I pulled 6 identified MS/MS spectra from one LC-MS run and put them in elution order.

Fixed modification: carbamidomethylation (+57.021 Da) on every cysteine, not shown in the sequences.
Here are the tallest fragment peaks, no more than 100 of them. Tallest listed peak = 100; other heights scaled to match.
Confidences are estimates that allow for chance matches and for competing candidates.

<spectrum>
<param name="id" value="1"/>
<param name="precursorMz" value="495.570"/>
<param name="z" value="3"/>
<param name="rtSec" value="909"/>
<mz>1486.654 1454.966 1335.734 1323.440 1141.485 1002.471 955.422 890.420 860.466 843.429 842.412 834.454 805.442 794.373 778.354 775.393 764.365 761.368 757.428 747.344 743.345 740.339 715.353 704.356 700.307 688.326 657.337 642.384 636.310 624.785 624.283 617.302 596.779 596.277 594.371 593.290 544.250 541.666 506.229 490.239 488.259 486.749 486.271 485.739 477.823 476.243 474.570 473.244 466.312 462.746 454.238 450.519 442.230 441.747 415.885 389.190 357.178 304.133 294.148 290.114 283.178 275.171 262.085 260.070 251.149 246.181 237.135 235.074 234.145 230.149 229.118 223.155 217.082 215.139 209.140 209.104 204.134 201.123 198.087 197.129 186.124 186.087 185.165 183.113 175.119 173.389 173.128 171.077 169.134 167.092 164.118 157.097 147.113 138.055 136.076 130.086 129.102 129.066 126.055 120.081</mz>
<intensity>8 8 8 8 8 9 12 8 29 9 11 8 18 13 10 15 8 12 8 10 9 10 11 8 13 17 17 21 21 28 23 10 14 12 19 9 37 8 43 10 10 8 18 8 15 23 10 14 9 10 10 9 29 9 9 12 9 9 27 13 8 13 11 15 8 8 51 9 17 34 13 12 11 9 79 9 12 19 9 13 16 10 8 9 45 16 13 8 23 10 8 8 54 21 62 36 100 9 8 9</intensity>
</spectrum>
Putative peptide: HVGSYLQGHPDM(ox)K
Confidence: 0.99
Matched intensity: 42% | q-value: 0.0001
Peak annotations: y_1 at 147.113, y_2 at 294.148, y_4 at 506.229, y_6 at 700.307, y_11++ at 624.785, b_2 at 237.135, b_5 at 544.250, b_6 at 657.337, b_8 at 842.412, b_9++ at 490.239, b_11++ at 596.277, y_1-H2O at 129.102, y_1-NH3 at 130.086, y_2-CH4SO at 230.149, y_4-CH4SO at 442.230, y_6-CH4SO at 636.310, y_7-CH4SO at 764.365, a_2 at 209.140, imm Y at 136.076, b_11++ iso1 at 596.779

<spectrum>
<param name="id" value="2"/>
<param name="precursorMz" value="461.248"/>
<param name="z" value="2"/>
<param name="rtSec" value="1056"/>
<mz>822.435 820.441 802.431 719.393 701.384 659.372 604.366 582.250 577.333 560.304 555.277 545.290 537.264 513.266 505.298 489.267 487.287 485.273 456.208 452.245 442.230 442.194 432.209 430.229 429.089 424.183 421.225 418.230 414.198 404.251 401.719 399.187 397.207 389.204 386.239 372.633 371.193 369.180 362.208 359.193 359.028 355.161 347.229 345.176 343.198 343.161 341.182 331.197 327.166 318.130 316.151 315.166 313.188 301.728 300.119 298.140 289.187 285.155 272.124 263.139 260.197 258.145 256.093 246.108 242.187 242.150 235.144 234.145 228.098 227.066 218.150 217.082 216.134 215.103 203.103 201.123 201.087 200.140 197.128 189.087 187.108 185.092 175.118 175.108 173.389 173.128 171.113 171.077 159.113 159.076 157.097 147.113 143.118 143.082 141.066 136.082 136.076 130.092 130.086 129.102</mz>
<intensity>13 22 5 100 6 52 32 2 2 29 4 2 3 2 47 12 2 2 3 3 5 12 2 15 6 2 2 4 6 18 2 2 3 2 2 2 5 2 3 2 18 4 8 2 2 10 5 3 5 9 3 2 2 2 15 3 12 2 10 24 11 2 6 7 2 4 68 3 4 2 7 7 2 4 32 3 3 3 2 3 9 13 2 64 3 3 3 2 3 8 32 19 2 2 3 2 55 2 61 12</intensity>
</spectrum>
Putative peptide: TTDVTGSIK
Confidence: 0.99
Matched intensity: 52% | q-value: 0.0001
Peak annotations: y_1 at 147.113, y_2 at 260.197, y_3 at 347.229, y_4 at 404.251, y_5 at 505.298, y_6 at 604.366, y_7 at 719.393, y_8 at 820.441, b_2 at 203.103, b_3 at 318.130, y_1-H2O at 129.102, y_1-NH3 at 130.086, y_2-H2O at 242.187, y_4-H2O at 386.239, y_5-H2O at 487.287, y_7-H2O at 701.384, y_8-H2O at 802.431, y_8-H2O++ at 401.719, b_2-H2O at 185.092, b_3-H2O at 300.119, b_4-H2O at 399.187, a_2 at 175.108, prec-H2O++ at 452.245, int. TG-H2O at 141.066, int. TG at 159.076, int. VT-CO at 173.128, int. DV-CO at 187.108, int. TD-CO at 189.087, int. VT at 201.123, int. DV at 215.103, int. TD at 217.082, int. TGS-H2O at 228.098, int. TGS at 246.108, int. VTG at 258.145, int. TDV-H2O at 298.140, int. TDV at 316.151, int. VTGS at 345.176, int. TGSI at 359.193

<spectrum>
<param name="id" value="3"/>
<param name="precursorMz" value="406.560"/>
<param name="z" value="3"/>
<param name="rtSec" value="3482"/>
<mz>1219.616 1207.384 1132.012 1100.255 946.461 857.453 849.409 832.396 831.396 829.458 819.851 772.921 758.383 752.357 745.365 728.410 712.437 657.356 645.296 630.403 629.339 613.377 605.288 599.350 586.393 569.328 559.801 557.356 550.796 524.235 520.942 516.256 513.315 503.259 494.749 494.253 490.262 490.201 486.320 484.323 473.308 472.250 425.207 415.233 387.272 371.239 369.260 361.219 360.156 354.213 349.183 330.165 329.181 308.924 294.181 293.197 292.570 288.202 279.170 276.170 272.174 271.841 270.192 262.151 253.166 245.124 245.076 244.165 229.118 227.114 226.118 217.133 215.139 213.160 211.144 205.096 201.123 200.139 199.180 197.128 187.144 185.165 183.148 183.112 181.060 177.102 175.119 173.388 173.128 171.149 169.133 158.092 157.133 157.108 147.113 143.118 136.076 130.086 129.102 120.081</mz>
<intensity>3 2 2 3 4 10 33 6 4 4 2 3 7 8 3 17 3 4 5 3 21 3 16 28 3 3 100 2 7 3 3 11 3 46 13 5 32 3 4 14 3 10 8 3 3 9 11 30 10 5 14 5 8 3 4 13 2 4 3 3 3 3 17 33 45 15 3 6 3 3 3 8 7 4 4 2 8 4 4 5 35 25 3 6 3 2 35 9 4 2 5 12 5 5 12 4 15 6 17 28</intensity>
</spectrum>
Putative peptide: VLRPFDEVSR
Confidence: 0.99
Matched intensity: 56% | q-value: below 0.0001
Peak annotations: y_1 at 175.119, y_2 at 262.151, y_3 at 361.219, y_4 at 490.262, y_5 at 605.288, y_6 at 752.357, y_7 at 849.409, y_7++ at 425.207, y_8++ at 503.259, y_9++ at 559.801, b_2 at 213.160, b_3 at 369.260, b_5 at 613.377, b_6 at 728.410, b_7 at 857.453, y_1-H2O at 157.108, y_1-NH3 at 158.092, y_2-NH3 at 245.124, y_4-H2O at 472.250, y_7-H2O at 831.396, y_8-H2O++ at 494.253, y_8-NH3++ at 494.749, y_9-H2O++ at 550.796, a_2 at 185.165, a_7 at 829.458, int. EV-CO at 201.123, int. EV at 229.118, int. DE at 245.076, int. LR at 270.192, int. PFD at 360.156, int. RPFD at 516.256, imm F at 120.081

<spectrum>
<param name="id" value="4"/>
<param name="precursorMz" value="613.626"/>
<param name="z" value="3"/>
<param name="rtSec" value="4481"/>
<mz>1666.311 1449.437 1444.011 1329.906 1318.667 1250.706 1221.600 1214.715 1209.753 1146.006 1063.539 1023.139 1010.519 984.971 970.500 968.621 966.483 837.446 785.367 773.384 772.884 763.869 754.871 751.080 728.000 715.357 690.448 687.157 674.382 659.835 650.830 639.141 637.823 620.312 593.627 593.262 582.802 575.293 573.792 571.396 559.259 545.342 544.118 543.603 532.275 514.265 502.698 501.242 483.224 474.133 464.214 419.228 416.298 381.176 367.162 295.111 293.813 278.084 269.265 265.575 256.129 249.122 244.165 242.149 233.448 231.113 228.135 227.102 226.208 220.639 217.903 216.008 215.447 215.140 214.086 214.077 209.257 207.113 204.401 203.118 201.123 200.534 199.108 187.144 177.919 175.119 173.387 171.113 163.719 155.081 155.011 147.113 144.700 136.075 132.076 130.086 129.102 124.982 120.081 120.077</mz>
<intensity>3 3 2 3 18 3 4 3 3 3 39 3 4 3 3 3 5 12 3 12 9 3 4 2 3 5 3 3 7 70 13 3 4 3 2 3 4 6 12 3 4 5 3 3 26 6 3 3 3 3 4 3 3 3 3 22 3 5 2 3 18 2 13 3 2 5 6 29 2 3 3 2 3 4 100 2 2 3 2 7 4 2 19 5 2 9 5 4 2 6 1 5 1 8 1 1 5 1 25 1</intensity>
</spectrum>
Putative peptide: FM(ox)PEPGTPEYEELKR
Confidence: 0.99
Matched intensity: 55% | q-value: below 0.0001
Peak annotations: y_1 at 175.119, y_3 at 416.298, y_4 at 545.342, y_5 at 674.382, y_6 at 837.446, y_6++ at 419.228, y_7 at 966.483, y_8 at 1063.539, y_8++ at 532.275, y_9++ at 582.802, y_10 at 1221.600, y_11 at 1318.667, y_11++ at 659.835, y_13++ at 772.884, b_2 at 295.111, y_9-H2O++ at 573.792, y_11-H2O++ at 650.830, y_12-H2O++ at 715.357, y_13-H2O++ at 763.869, b_2-CH4SO at 231.113, int. PG at 155.081, int. TP-CO at 171.113, int. TP at 199.108, int. PE at 227.102, int. PGT at 256.129, int. PEPG at 381.176, imm F at 120.081, imm Y at 136.075, y_13++ iso1 at 773.384

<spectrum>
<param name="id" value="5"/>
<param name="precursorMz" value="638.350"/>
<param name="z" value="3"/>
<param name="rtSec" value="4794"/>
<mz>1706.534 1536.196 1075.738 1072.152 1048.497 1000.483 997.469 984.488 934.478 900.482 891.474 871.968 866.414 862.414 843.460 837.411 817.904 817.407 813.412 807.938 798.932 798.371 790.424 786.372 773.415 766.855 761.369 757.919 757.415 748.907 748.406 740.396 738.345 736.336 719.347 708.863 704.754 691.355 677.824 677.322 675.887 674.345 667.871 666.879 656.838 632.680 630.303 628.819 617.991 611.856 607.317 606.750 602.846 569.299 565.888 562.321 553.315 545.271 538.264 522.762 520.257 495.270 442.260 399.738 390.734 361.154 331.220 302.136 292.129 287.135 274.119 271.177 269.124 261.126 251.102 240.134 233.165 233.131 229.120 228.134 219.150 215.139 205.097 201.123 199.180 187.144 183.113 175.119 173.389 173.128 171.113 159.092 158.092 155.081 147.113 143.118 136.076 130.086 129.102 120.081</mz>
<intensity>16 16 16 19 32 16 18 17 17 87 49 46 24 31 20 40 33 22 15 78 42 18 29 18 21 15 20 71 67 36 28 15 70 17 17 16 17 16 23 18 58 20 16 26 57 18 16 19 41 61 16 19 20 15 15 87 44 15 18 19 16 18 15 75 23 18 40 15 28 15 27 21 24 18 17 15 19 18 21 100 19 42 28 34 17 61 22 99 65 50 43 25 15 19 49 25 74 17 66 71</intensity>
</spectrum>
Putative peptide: IGGATYQVPIDVRPDRR
Confidence: 0.99
Matched intensity: 46% | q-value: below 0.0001
Peak annotations: y_1 at 175.119, y_2 at 331.220, y_6++ at 399.738, y_9++ at 562.321, y_10++ at 611.856, y_11++ at 675.887, y_12++ at 757.415, y_13++ at 807.938, y_14++ at 843.460, y_15++ at 871.968, y_16++ at 900.482, b_2 at 171.113, b_3 at 228.134, y_1-NH3 at 158.092, y_6-H2O++ at 390.734, y_9-H2O++ at 553.315, y_10-H2O++ at 602.846, y_11-H2O++ at 666.879, y_12-H2O++ at 748.406, y_12-NH3++ at 748.907, y_13-H2O++ at 798.932, y_16-H2O++ at 891.474, b_6-H2O at 545.271, a_2 at 143.118, prec-NH3+++ at 632.680, int. ID-CO at 201.123, int. ID at 229.120, int. GGAT at 287.135, int. YQ at 292.129, imm Y at 136.076, y_12++ iso1 at 757.919

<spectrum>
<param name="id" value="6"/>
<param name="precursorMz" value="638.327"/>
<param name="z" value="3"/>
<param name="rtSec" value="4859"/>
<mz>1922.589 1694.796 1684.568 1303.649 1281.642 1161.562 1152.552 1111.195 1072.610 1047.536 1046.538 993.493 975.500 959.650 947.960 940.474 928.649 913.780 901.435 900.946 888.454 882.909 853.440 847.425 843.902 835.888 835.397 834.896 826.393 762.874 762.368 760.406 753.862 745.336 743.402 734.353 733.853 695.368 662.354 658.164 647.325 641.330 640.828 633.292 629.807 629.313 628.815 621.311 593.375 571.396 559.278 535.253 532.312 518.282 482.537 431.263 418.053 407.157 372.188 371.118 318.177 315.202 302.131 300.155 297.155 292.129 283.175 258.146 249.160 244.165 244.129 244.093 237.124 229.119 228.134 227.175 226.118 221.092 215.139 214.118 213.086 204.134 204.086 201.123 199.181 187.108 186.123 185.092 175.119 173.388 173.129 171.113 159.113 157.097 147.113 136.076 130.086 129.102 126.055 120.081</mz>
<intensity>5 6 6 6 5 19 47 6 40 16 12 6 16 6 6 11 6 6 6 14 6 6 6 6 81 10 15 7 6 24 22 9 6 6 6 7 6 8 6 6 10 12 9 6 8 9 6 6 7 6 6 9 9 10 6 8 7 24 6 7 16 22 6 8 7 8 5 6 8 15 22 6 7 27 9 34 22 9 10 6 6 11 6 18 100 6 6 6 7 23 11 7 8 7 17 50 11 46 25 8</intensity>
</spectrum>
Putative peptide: LLYGADKPDSGTYTLNGK
Confidence: 0.99
Matched intensity: 49% | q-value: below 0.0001
Peak annotations: y_1 at 147.113, y_2 at 204.134, y_3 at 318.177, y_4 at 431.263, y_5 at 532.312, y_6 at 695.368, y_8 at 853.440, y_9 at 940.474, y_11 at 1152.552, y_12++ at 640.828, y_14++ at 733.853, y_15++ at 762.368, y_16++ at 843.902, b_2 at 227.175, b_11++ at 559.278, y_1-H2O at 129.102, y_1-NH3 at 130.086, y_2-H2O at 186.123, y_2-NH3 at 187.108, y_5-NH3++ at 258.146, y_15-NH3++ at 753.862, y_16-H2O++ at 834.896, y_16-NH3++ at 835.397, b_7-H2O at 743.402, a_2 at 199.181, int. GAD at 244.093, int. YGA at 292.129, int. GADK at 372.188, int. YGAD at 407.157, imm Y at 136.076, y_12++ iso1 at 641.330, y_14++ iso1 at 734.353, y_15++ iso1 at 762.874

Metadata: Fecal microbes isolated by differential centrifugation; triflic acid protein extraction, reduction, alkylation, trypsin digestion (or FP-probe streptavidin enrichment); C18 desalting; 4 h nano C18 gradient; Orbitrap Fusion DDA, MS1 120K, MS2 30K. Sample details: organism: human gut microbiota; material: fecal microbes (stool). Protein digestion was performed with trypsin. Precursors were fragmented using HCD; instrument: Orbitrap Fusion.